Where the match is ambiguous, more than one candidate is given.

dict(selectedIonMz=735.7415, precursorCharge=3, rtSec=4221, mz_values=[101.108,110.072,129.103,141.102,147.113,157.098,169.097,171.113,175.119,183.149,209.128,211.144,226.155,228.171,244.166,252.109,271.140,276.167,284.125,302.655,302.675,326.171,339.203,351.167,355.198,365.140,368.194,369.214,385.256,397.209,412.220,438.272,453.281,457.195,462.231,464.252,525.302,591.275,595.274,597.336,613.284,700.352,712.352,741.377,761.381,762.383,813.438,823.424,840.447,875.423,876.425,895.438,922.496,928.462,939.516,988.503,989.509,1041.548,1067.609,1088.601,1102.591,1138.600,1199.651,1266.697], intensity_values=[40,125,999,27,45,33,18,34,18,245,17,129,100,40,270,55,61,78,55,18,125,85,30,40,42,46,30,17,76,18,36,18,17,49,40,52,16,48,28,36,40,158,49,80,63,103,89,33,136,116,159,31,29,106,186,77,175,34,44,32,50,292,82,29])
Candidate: KPADITDVVKPIDLPTEEPK
Estimated confidence: 99%
Next best: none
Modified residues: none; Calculated mass: 2204.1940 Da; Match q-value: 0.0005; Order not fixed by the main ion series: K1-P2, A3-D4, T6-D7, P15-E18
Assigned peaks:
- 147.113: y1
- 244.166: y2
- 700.352: y6
- 813.438: y7
- 928.462: y8
- 1041.548: y9
- 1138.600: y10
- 1266.697: y11
- 226.155: b2
- 412.220: b4
- 525.302: b5
- 741.377: b7
- 840.447: b8
- 939.516: b9
- 1067.609: b10
- 129.103: y1-H2O
- 355.198: y3-H2O
- 209.128: b2-NH3
- 823.424: b8-NH3
- 922.496: b9-NH3
- 101.108: a1
- 284.125: internal PAD
- 326.171: internal PID
- 397.209: internal PADI
- 457.195: internal PTEE
- 613.284: internal PADITD

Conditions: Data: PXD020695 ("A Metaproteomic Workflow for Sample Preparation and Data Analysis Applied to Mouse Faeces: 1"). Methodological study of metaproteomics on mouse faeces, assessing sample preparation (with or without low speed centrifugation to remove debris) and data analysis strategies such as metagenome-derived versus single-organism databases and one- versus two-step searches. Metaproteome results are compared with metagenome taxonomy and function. Conditions of this sample: organism: mouse gut metagenome; material: faeces. Proteolysis: trypsin. Note that the data were acquired on Q Exactive HF with HCD fragmentation.